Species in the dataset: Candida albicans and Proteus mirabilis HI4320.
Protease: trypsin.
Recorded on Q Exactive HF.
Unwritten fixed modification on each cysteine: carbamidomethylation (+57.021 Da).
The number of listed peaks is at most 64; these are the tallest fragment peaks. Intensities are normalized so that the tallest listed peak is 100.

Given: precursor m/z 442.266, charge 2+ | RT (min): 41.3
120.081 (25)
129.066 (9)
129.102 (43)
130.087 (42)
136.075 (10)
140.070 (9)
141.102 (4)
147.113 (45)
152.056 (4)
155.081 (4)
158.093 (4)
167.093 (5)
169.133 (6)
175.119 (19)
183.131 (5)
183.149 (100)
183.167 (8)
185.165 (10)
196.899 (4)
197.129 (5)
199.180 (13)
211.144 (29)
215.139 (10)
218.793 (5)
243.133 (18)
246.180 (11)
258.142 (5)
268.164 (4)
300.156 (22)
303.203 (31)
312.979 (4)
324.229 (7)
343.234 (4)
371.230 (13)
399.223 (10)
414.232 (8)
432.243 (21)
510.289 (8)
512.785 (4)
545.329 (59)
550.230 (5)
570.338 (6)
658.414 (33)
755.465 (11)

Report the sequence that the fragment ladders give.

Given a precursor m/z of 442.266 and a charge of 2+, the neutral mass equals 882.517 Da.

Start at 19.018 (water plus a proton) and follow the y series from the C-terminus:
y1 147.113: +128.095 = K
y2 246.180: +99.067 = V
y3 303.203: +57.023 = G
y4 432.243: +129.040 = E
y5 545.329: +113.086 = L/I
y6 658.414: +113.085 = L/I
y7 755.465: +97.051 = P
Subtract the last y ion from the whole peptide (MH+): 128.06 = possibly Q, or A + G

These singly charged ions give only part of the sequence: [gap 128.06]PLLEGVK. Each L may be isoleucine.

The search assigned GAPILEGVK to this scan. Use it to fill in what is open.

- GA: calculated 128.059, observed 128.06
Calculated mass 882.517 Da; observed 882.517 Da.

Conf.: secure, 99%
Fragment annotation:
129.066,b2+
129.102,y1-H2O+
130.087,y1-NH3+
147.113,y1+
246.180,y2+
300.156,int LEG
303.203,y3+
324.229,int PIL
399.223,int LEGV
414.232,y4-H2O+
432.243,y4+
510.289,int PILEG
545.329,y5+
658.414,y6+
755.465,y7+